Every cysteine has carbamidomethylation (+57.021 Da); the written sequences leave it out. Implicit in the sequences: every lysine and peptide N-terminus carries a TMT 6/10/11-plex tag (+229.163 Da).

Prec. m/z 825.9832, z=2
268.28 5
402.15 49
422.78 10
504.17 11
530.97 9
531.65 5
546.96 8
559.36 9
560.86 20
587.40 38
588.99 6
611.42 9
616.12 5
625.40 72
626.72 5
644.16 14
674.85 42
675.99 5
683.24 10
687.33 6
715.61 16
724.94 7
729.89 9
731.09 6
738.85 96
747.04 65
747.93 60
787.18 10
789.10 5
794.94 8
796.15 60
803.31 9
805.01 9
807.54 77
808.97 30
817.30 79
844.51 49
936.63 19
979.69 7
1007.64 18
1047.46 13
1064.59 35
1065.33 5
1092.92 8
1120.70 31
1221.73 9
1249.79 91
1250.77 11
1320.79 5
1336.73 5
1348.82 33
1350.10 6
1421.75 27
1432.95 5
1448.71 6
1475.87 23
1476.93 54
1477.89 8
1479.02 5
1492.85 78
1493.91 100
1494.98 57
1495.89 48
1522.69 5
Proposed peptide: KQEYLEVQR
Est. probability: 99%
Other candidates: none found
Molecular formula: C68[13C]8H125N17[15N]2O21 | Theoretical neutral mass: 1649.9507 Da | Mass error: +0.7 ppm | Intensity explained: 48% | Residues the ladder does not order: none
Marked peaks:
mz,ion
1249.79,b6
817.30,parent-H2O^2+
807.54,y6
625.40,b6^2+
1476.93,b8
402.15,y3
844.51,b3
674.85,b7^2+
587.40,b1
1064.59,y8
1348.82,b7
1120.70,b5
560.86,b5^2+
936.63,y7
1007.64,b4
715.61,b2
1047.46,y8-NH3
1250.77,b6 isotope
559.36,a1
1221.73,a6
1477.89,b8 isotope
979.69,a4
1320.79,a7

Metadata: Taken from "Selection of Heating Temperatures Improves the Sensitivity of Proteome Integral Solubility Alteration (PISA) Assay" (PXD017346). In terms of species, the sample is from Homo sapiens. The sample: material: cell line lysate. Proteolytic enzyme: trypsin. The mass spectrometer used was Orbitrap Fusion, with CID as the fragmentation method. Low-resolution MS/MS; allow 0.5 m/z on fragment masses.